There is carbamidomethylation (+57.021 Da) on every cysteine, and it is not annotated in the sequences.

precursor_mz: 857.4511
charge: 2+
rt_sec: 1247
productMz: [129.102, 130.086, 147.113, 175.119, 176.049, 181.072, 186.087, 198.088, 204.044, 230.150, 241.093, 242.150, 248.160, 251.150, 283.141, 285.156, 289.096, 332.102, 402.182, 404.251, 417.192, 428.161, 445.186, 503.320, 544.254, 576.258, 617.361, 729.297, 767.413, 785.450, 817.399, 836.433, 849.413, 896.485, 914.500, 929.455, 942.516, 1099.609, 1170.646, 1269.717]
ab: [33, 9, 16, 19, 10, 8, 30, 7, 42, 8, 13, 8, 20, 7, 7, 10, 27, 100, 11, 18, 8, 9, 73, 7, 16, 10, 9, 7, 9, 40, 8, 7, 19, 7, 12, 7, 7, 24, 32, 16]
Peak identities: 147.113 -> y1; 248.160 -> y2; 404.251 -> y4; 503.320 -> y5; 617.361 -> y6; 785.450 -> y8; 914.500 -> y9; 1099.609 -> y11; 1170.646 -> y12; 1269.717 -> y13; 204.044 -> b1; 332.102 -> b2; 445.186 -> b3; 544.254 -> b4; 929.455 -> b8; 129.102 -> y1-H2O; 130.086 -> y1-NH3; 230.150 -> y2-H2O; 896.485 -> y9-H2O; 428.161 -> b3-NH3; 176.049 -> a1; 417.192 -> a3; 186.087 -> int(AN); 242.150 -> int(QL); 283.141 -> int(PAN); 285.156 -> int(ANV)
Peptide call: [+43.0058]-CQLVAGKEPANVGVTK [0.99]
Calculated monoisotopic mass: 1712.8880 Da; Matched intensity: 78%; Bonds covered: 12 of 15; Species: Homo sapiens; Residues whose order the peaks leave open: G6-K7, P9-A10, G13-V14

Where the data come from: The specimen is from Homo sapiens. Recorded for this sample: material: lung tissue; clinical group: lung squamous cell carcinoma tumor; method: label-free LC-MS/MS, Q Exactive, basic reversed-phase fractionation; fraction: bRPLC fraction 10. Method used for fragmentation: HCD.